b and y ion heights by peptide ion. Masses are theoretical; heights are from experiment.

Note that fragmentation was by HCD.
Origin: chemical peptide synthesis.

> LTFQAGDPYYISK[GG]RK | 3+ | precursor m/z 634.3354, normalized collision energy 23
- 147.113 <2> y1
- 215.139 <27> b2
- 490.266 <5> b4
- 561.303 <8> b5
- 584.827 <31> y8++
- 632.384 <3> y4
- 642.341 <5> y9++
- 670.852 <59> y10++
- 706.370 <95> y11++
- 733.352 <3> b7
- 745.468 <2> y5
- 770.399 <56> y12++
- 843.934 <100> y13++
- 894.457 <24> y14++
- 1168.647 <3> y8

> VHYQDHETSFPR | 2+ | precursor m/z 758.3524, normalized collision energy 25
- 175.119 <7> y1
- 237.135 <95> b2
- 272.172 <16> y2
- 400.198 <36> b3
- 419.240 <3> y3
- 506.272 <8> y4
- 528.257 <12> b4
- 607.320 <16> y5
- 640.289 <92> y10++
- 643.283 <23> b5
- 708.818 <81> y11++
- 736.362 <15> y6
- 780.342 <8> b6
- 873.421 <35> y7
- 909.385 <12> b7
- 988.448 <22> y8
- 1010.433 <6> b8
- 1116.507 <34> y9
- 1244.533 <4> b10
- 1279.570 <100> y10

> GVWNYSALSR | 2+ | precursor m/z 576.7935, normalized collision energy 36
- 157.097 <8> b2
- 175.119 <17> y1
- 262.151 <16> y2
- 343.176 <4> b3
- 375.235 <14> y3
- 446.272 <30> y4
- 457.219 <3> b4
- 533.304 <92> y5
- 620.283 <2> b5
- 696.367 <88> y6
- 810.410 <100> y7
- 978.468 <2> b9
- 996.490 <39> y8

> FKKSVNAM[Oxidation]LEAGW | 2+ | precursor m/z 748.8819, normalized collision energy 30
- 205.097 <90> y1
- 262.119 <100> y2
- 276.171 <26> b2
- 333.156 <29> y3
- 404.266 <7> b3
- 461.744 <19> b8++
- 462.198 <7> y4
- 491.298 <5> b4
- 518.286 <18> b9++
- 575.282 <8> y5
- 582.808 <33> b10++
- 590.366 <12> b5
- 618.326 <33> b11++
- 646.837 <24> b12++
- 675.348 <6> y12++
- 704.409 <11> b6
- 722.318 <4> y6
- 775.446 <13> b7
- 793.355 <3> y7
- 907.398 <2> y8
- 922.482 <14> b8
- 1035.566 <11> b9
- 1164.608 <25> b10
- 1221.593 <7> y11
- 1235.645 <16> b11
- 1292.667 <12> b12

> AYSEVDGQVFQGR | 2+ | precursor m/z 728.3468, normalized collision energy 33
- 175.119 <8> y1
- 232.140 <31> y2
- 235.108 <54> b2
- 322.140 <23> b3
- 360.199 <25> y3
- 451.182 <12> b4
- 503.259 <2> y9++
- 507.267 <58> y4
- 550.251 <4> b5
- 606.336 <35> y5
- 665.278 <1> b6
- 734.394 <10> y6
- 791.416 <80> y7
- 850.358 <1> b8
- 906.443 <100> y8
- 1005.511 <45> y9
- 1134.554 <14> y10
- 1221.586 <37> y11

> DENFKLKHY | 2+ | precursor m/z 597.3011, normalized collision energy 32
- 182.081 <14> y1
- 245.077 <57> b2
- 319.140 <100> y2
- 344.711 <3> y5++
- 359.120 <51> b3
- 418.245 <11> y6++
- 447.235 <20> y3
- 475.266 <21> y7++
- 506.188 <20> b4
- 506.764 <20> b8++
- 539.788 <17> y8++
- 560.319 <23> y4
- 634.283 <5> b5
- 688.414 <34> y5
- 747.367 <30> b6
- 835.482 <24> y6
- 875.462 <16> b7
- 949.525 <17> y7
- 1012.521 <1> b8

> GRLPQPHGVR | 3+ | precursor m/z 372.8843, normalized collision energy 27
- 175.119 <14> y1
- 212.637 <14> b4++
- 214.130 <11> b2
- 234.638 <16> y4++
- 274.187 <2> y2
- 276.666 <14> b5++
- 283.164 <38> y5++
- 325.193 <4> b6++
- 327.214 <64> b3
- 331.209 <78> y3
- 393.722 <6> b7++
- 395.720 <7> y7++
- 422.233 <4> b8++
- 424.267 <7> b4
- 452.262 <5> y8++
- 468.268 <55> y4
- 471.767 <1> b9++
- 552.325 <73> b5
- 565.320 <100> y5
- 693.379 <2> y6

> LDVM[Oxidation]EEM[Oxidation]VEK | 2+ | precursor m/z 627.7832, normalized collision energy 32
- 147.113 <35> y1
- 229.118 <94> b2
- 276.155 <22> y2
- 328.187 <27> b3
- 375.224 <14> y3
- 464.194 <33> y7++
- 475.222 <9> b4
- 513.728 <59> y8++
- 522.259 <24> y4
- 651.302 <37> y5
- 733.307 <5> b6
- 780.344 <100> y6
- 927.380 <91> y7
- 1026.448 <32> y8
- 1141.475 <38> y9

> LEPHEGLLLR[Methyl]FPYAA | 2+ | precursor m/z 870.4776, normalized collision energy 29
- 243.134 <5> b2
- 421.208 <6> y4
- 477.246 <4> b4
- 568.277 <5> y5
- 606.288 <6> b5
- 660.377 <2> b11++
- 663.310 <1> b6
- 700.888 <15> y12++
- 738.393 <7> y6
- 749.414 <100> y13++
- 776.394 <3> b7
- 790.435 <3> b13++
- 813.936 <2> y14++
- 825.954 <4> b14++
- 851.477 <7> y7
- 889.478 <2> b8
- 964.561 <9> y8
- 1002.562 <2> b9
- 1077.646 <6> y9
- 1134.667 <20> y10
- 1172.679 <3> b10
- 1263.710 <17> y11
- 1319.747 <2> b11
- 1400.769 <4> y12
- 1497.821 <3> y13

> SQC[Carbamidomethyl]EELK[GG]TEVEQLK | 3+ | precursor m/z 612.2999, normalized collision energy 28
- 147.113 <12> y1
- 216.098 <52> b2
- 260.197 <7> y2
- 376.129 <9> b3
- 388.255 <8> y3
- 423.732 <4> y7++
- 505.171 <3> b4
- 517.298 <24> y4
- 544.801 <25> y8++
- 601.343 <8> y9++
- 610.267 <3> b9++
- 616.366 <42> y5
- 634.214 <14> b5
- 665.864 <5> y10++
- 730.386 <7> y11++
- 745.409 <42> y6
- 747.298 <16> b6
- 810.401 <70> y12++
- 846.457 <100> y7
- 989.436 <4> b7
- 1088.595 <14> y8
- 1201.679 <5> y9
- 1330.721 <4> y10

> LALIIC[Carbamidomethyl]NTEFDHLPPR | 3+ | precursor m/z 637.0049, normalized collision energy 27
- 175.119 <3> y1
- 185.128 <38> b2
- 272.172 <3> y2
- 298.213 <43> b3
- 310.187 <1> y5++
- 369.224 <54> y3
- 411.297 <15> b4
- 482.309 <5> y4
- 524.381 <2> b5
- 556.280 <2> y9++
- 613.302 <11> y10++
- 619.367 <4> y5
- 693.317 <54> y11++
- 734.394 <4> y6
- 749.859 <100> y12++
- 806.401 <40> y13++
- 862.943 <23> y14++
- 881.463 <5> y7
- 898.462 <8> y15++
- 1010.505 <3> y8
- 1111.553 <3> y9
- 1225.596 <5> y10
- 1385.627 <3> y11
- 1498.711 <1> y12

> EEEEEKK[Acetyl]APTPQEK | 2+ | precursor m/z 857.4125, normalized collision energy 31
- 147.113 <3> y1
- 259.092 <24> b2
- 276.155 <11> y2
- 388.135 <15> b3
- 501.267 <100> y4
- 517.178 <5> b4
- 534.806 <5> y9++
- 599.327 <4> y10++
- 602.314 <5> y5
- 646.220 <5> b5
- 663.849 <4> y11++
- 699.367 <55> y6
- 728.370 <14> y12++
- 770.404 <49> y7
- 774.315 <4> b6
- 792.891 <11> y13++
- 940.510 <32> y8
- 944.421 <16> b7
- 1015.458 <32> b8
- 1068.605 <16> y9
- 1197.647 <15> y10
- 1213.558 <20> b10
- 1326.690 <5> y11

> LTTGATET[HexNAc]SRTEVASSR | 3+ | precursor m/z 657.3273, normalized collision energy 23
- 215.139 <24> b2
- 420.220 <1> y4
- 444.245 <2> b5
- 519.289 <3> y5
- 648.331 <2> y6
- 648.823 <9> y10++
- 713.344 <8> y11++
- 726.347 <5> b12++
- 763.868 <24> y12++
- 799.387 <8> y13++
- 827.898 <36> y14++
- 878.421 <100> y15++
- 928.945 <13> y16++